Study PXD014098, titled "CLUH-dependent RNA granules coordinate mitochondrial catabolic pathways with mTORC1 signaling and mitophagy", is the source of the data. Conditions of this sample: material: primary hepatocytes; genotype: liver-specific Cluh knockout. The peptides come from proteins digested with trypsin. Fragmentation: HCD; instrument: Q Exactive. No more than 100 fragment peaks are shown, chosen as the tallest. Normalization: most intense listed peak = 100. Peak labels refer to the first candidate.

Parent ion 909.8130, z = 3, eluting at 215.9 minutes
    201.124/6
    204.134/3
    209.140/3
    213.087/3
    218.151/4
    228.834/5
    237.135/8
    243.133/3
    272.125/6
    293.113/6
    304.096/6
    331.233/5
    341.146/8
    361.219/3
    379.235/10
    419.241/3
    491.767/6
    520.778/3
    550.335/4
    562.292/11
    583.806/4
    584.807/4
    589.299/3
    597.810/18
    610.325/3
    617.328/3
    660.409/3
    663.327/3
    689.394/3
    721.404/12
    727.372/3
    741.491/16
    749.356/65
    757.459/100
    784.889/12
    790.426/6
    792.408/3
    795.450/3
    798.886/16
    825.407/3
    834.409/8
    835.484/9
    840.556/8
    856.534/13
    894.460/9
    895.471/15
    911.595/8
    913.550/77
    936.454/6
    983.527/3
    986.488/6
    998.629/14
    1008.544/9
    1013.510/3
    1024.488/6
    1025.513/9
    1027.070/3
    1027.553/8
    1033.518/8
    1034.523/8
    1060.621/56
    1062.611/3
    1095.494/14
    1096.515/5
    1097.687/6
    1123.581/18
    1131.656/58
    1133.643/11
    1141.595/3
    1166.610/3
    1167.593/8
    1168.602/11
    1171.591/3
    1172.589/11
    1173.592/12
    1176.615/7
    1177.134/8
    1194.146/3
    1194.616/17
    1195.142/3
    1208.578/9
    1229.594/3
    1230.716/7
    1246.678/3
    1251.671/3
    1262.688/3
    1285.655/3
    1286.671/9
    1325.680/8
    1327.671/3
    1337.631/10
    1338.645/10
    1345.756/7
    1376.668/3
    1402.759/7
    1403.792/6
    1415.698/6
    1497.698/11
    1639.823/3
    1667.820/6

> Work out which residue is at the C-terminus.
Residue: arginine (R).

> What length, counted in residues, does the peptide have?
Residue count: 26.

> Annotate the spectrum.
[(361.219, "y3 +VSR"), (660.409, "y6 +SVI"), (757.459, "y7 +P"), (379.235, "y7^2"), (856.534, "y8 +V"), (913.550, "y9 +G"), (1060.621, "y10 +F"), (1131.656, "y11 +A"), (1230.716, "y12 +V"), (1345.756, "y13 +D"), (1402.759, "y14 +G"), (1194.146, "y23^2"), (213.087, "b2 +PD"), (341.146, "b3 +Q"), (610.325, "b5 +IR"), (895.471, "b8 +EGV"), (1008.544, "b9 +L"), (1123.581, "b10 +D"), (562.292, "b10^2"), (1194.616, "b11 +A"), (597.810, "b11^2"), (663.327, "b12^2 +M"), (1497.698, "b14 +GD"), (749.356, "b14^2"), (798.886, "b15^2 +V"), (1667.820, "b16 +A"), (834.409, "b16^2"), (936.454, "b18^2 +FG"), (1034.523, "b20^2 +VP"), (1176.615, "b11-18"), (589.299, "b11-17^2"), (825.407, "b16-18^2"), (1025.513, "b20-18^2"), (1639.823, "a16"), (272.125, "int GDV"), (304.096, "int MGD")]

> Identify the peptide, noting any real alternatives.
PDQIREGVLDAMGDVAFGVPSVIVSR
Confidence: very high
Other candidates: none

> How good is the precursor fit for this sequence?
Using the theoretical m/z of 909.8093, one obtains an error of +4.0 ppm.

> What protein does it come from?
Carboxylesterase 1F (Ces1f, Q91WU0), residues 408 to 433.